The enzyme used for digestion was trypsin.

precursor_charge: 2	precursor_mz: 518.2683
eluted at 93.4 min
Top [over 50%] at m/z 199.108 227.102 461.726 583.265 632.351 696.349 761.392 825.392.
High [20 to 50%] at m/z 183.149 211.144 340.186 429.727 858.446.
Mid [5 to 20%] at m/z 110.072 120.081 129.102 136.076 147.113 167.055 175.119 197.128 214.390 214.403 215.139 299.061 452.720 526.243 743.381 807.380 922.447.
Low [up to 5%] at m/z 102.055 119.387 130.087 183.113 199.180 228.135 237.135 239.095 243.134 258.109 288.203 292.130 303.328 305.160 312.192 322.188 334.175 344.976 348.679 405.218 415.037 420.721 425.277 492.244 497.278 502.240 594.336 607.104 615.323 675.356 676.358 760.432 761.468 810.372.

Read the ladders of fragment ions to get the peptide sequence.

In neutral form, the 2+ precursor at m/z 518.2683 has a mass of 1034.522 Da.

The y ions, taken from the C-terminus, build up from water plus a proton (19.018):
y1 175.119: +156.101 = R
y2 322.188: +147.069 = F
y4 526.243: +204.055 = a gap consistent with G + M(+15.99)
y5 583.265: +57.022 = G
y6 696.349: +113.084 = L/I
y7 825.392: +129.043 = E
y8 922.447: +97.055 = P
Step from the final y ion to the whole peptide (MH+): 113.08 = L/I

The b series goes from the N-terminus, and its starting value is a proton (1.007):
b2 211.144: +210.137 = a gap consistent with L/I + P
b3 340.186: +129.042 = E

These steps get as far as LPELG{204.055}FR, leaving the gaps open. Leu and Ile weigh the same, so both are written L.

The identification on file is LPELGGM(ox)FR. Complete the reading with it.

GM(ox) accounts for the 204.055 gap (calc. 204.057).
Calculated mass 1034.522 Da; observed 1034.522 Da.

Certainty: 99%
Fragment annotation: internal-PE (227.102), y6 (696.349), y6-CH4SO (632.351), y7-CH4SO (761.392), y5 (583.265), y7 (825.392), y8²⁺ (461.726), internal-PE-CO (199.108), b3 (340.186), y8-CH4SO (858.446), b2 (211.144), a2 (183.149), y8-CH4SO²⁺ (429.727), y1 (175.119), y8 (922.447), y4 (526.243), y7-H2O (807.380), immonium F (120.081), internal-EL-CO (215.139), y8-H2O²⁺ (452.720), y6²⁺ (348.679), internal-LGG (228.135), y2-NH3 (305.160), a3 (312.192), immonium E (102.055), y2 (322.188), internal-EL (243.134)